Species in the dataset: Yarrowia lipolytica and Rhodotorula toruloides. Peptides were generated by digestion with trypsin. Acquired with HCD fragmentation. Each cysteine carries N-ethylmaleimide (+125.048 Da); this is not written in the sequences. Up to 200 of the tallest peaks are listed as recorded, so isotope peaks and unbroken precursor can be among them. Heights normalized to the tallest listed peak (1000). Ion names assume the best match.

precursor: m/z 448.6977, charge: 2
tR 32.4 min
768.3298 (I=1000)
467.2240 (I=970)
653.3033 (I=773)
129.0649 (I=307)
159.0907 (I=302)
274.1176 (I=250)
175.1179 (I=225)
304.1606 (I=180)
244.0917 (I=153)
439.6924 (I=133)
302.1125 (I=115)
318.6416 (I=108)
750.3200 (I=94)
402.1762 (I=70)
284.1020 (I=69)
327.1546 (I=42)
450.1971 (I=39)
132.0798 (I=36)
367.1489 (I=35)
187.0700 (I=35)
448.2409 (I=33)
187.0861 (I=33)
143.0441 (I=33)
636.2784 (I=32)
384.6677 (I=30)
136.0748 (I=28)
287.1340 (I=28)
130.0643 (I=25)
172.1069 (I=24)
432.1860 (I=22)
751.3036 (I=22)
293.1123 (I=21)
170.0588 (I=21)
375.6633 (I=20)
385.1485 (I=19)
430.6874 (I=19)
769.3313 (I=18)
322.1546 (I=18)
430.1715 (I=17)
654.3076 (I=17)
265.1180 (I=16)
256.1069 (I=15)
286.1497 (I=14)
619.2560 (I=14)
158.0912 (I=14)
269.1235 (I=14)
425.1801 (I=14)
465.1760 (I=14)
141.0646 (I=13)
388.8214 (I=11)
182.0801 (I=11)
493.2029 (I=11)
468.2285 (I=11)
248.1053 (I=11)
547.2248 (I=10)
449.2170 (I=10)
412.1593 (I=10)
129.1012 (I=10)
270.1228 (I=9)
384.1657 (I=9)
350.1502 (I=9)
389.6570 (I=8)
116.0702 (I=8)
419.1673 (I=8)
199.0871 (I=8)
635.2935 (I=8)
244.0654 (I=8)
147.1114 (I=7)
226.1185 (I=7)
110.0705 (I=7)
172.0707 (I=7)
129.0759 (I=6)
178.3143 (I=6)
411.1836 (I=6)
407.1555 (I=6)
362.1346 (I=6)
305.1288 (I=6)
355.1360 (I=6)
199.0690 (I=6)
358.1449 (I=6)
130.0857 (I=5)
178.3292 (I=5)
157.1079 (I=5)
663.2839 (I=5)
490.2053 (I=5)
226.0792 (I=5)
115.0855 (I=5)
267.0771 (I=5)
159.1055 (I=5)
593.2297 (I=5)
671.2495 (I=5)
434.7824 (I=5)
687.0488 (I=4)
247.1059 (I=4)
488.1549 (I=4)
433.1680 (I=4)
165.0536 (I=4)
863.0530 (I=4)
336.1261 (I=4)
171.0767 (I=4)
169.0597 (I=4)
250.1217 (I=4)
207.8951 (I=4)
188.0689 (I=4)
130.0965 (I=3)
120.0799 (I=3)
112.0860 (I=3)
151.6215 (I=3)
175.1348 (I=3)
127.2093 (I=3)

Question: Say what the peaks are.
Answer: 175.1179 (y1), 304.1606 (y2), 467.2240 (y3), 653.3033 (y4), 327.1546 (y4(2+)), 768.3298 (y5), 384.6677 (y5(2+)), 129.0649 (b2), 244.0917 (b3), 430.1715 (b4), 593.2297 (b5), 157.1079 (y1-H2O), 158.0912 (y1-NH3), 286.1497 (y2-H2O), 287.1340 (y2-NH3), 635.2935 (y4-H2O), 636.2784 (y4-NH3), 318.6416 (y4-NH3(2+)), 750.3200 (y5-H2O), 751.3036 (y5-NH3), 375.6633 (y5-H2O(2+)), 411.1836 (y6-H2O(2+)), 226.0792 (b3-H2O), 412.1593 (b4-H2O), 402.1762 (a4), 439.6924 (precursor-H2O(2+)), 187.0700 (internal-AD), 265.1180 (internal-YE-CO), 274.1176 (internal-DW-CO), 293.1123 (internal-YE), 302.1125 (internal-DW), 322.1546 (internal-WY-CO), 350.1502 (internal-WY), 465.1760 (internal-DWY), 112.0860 (immonium R-NH3), 136.0748 (immonium Y), 159.0907 (immonium W), 468.2285 (y3 isotope), 654.3076 (y4 isotope), 769.3313 (y5 isotope)

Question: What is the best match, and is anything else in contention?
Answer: GADWYER [secure, 99%]

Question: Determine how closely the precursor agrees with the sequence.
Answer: Error -1.8 ppm vs. calculated m/z 448.6985.

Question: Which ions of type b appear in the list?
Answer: b2, b3, b4 and b5.

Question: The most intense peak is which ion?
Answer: The ion observed at m/z 768.3298 is y5. It represents the last 5 residues (DWYER), charge 1+.